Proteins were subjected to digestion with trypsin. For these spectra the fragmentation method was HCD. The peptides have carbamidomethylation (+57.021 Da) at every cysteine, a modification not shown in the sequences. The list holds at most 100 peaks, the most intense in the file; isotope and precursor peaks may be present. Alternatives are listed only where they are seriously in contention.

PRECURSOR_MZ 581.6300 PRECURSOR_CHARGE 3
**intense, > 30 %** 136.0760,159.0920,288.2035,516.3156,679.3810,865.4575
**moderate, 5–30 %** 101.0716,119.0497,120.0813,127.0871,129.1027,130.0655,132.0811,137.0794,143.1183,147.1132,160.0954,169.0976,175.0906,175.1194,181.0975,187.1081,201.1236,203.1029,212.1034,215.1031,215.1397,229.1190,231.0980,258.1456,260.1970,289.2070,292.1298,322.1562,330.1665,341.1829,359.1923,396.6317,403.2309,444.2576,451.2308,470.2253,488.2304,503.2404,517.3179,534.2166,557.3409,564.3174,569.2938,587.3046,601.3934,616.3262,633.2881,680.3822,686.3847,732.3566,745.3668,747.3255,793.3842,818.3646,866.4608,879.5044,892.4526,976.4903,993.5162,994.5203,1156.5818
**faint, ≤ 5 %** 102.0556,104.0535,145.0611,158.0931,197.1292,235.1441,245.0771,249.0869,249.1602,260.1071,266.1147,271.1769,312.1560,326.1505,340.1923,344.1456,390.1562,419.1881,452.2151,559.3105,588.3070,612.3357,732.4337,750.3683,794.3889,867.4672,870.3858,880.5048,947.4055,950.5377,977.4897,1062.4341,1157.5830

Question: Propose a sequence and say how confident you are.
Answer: SGLTEVYQWYLDLR
Chance of being right: 99%

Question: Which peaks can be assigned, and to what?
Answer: 101.0716 -> Q immonium, 102.0556 -> E immonium, 136.0760 -> Y immonium, 137.0794 -> Y immonium iso1, 145.0611 -> b2+, 158.0931 -> y1-NH3+, 159.0920 -> W immonium, 160.0954 -> W immonium iso1, 175.1194 -> y1+, 197.1292 -> int LT-H2O, 201.1236 -> int EV-CO, 203.1029 -> int TE-CO, 215.1397 -> int LT, 229.1190 -> int EV, 231.0980 -> int TE, 258.1456 -> b3+, 271.1769 -> y2-NH3+, 288.2035 -> y2+, 289.2070 -> y2+ iso1, 292.1298 -> int YQ, 312.1560 -> int TEV-H2O, 330.1665 -> int TEV, 340.1923 -> y5++, 341.1829 -> b4-H2O+, 359.1923 -> b4+, 403.2309 -> y3+, 470.2253 -> b5-H2O+, 516.3156 -> y4+, 517.3179 -> y4+ iso1, 559.3105 -> a6+, 569.2938 -> b6-H2O+, 587.3046 -> b6+, 588.3070 -> b6+ iso1, 679.3810 -> y5+, 680.3822 -> y5+ iso1, 732.3566 -> b7-H2O+, 750.3683 -> b7+, 865.4575 -> y6+, 866.4608 -> y6+ iso1, 867.4672 -> y6+ iso2, 976.4903 -> y7-NH3+, 977.4897 -> y7-NH3+ iso1, 993.5162 -> y7+, 994.5203 -> y7+ iso1, 1156.5818 -> y8+, 1157.5830 -> y8+ iso1

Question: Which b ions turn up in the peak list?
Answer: b2, b3, b4, b6 and b7.

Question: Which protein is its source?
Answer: Asparaginyl-tRNA synthetase (NARS2, Q96I59), residues 422 to 435.